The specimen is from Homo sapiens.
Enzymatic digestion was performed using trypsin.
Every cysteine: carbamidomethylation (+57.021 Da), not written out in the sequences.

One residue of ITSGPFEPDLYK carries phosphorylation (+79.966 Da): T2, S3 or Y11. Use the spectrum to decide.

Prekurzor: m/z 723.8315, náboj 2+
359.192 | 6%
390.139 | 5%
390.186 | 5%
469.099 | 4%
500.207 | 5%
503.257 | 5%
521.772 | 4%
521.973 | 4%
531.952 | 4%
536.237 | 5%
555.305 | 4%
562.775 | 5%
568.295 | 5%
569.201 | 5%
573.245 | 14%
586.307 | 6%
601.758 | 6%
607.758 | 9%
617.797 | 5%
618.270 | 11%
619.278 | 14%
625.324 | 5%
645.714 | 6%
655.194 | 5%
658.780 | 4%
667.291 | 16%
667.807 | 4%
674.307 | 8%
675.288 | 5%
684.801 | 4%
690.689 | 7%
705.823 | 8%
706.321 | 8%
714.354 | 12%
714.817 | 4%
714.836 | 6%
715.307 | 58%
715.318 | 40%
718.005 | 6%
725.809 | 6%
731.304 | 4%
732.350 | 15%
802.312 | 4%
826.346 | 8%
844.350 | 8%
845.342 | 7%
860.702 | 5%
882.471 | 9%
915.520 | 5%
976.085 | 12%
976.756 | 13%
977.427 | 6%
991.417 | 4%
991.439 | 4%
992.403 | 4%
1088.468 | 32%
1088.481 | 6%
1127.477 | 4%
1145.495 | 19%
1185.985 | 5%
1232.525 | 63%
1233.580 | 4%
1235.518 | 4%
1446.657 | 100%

The site turns out to be Y11: ITSGPFEPDLY(ph)K. Localization to Y11 is in line with y5 at 715.307, y8 at 1088.468 and y9 at 1145.495; localization to S3 is not. ion(s): y5 at 715.307, y8 at 1088.468 and y10 at 1232.525 | fits: Y11 | does not fit: T2.

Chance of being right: 0.99
Peak annotations: b4 = 359.19, y2 = 390.14, int(PDLY(ph)) = 569.20, y9^2 = 573.25, y10-H2O^2 = 607.76, y11-NH3^2 = 658.78, y11^2 = 667.29, b7-H2O = 714.35, parent-H2O^2 = 714.82, y5 = 715.31, parent-NH3^2 = 715.32, b7 = 732.35, y6-H2O = 826.35, y6 = 844.35, y7 = 991.42, y8 = 1088.47, y9-H2O = 1127.48, y9 = 1145.50, y10 = 1232.53, parent = 1446.66